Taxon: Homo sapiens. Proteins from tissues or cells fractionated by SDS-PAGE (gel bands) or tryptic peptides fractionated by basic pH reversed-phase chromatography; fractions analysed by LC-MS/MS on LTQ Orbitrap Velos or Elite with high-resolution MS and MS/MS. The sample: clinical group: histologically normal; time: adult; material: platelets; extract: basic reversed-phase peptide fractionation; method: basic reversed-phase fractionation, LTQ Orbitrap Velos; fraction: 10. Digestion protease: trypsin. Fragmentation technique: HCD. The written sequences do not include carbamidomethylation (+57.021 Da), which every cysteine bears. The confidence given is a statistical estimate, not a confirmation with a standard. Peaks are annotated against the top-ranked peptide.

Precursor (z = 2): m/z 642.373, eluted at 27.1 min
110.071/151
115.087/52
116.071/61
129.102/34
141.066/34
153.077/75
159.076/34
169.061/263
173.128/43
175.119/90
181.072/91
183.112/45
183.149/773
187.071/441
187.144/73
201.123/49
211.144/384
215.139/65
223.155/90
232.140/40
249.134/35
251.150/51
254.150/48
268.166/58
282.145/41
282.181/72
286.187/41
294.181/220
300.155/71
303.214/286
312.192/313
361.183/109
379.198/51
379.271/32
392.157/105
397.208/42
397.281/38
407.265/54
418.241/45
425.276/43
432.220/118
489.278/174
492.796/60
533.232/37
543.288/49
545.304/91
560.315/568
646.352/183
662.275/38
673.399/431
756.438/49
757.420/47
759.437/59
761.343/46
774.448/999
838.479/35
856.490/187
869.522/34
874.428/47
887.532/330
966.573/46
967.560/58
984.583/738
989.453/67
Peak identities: 303.214 is y2 | 418.241 is y3 | 489.278 is y4 | 560.315 is y5 | 673.399 is y6 | 774.448 is y7 | 887.532 is y8 | 984.583 is y9 | 492.796 is y9++ | 187.071 is b2 | 300.155 is b3 | 397.208 is b4 | 129.102 is y1-H2O | 286.187 is y2-NH3 | 543.288 is y5-NH3 | 756.438 is y7-H2O | 757.420 is y7-NH3 | 869.522 is y8-H2O | 966.573 is y9-H2O | 967.560 is y9-NH3 | 169.061 is b2-H2O | 282.145 is b3-H2O | 379.198 is b4-H2O | 159.076 is a2 | 183.149 is int(LP-CO) | 187.144 is int(LT-CO) | 211.144 is int(LP) | 215.139 is int(LT) | 268.166 is int(GLP) | 294.181 is int(PLT-H2O) | 312.192 is int(PLT) | 425.276 is int(LPLT)
Top candidate: EGLPLTIAADRK
Assignment confidence: 0.99
PTMs: none | Share of listed intensity explained: 75% | Cleavages seen: 9 of 11 | Stretches of unproven order: E1-G2, R11-K12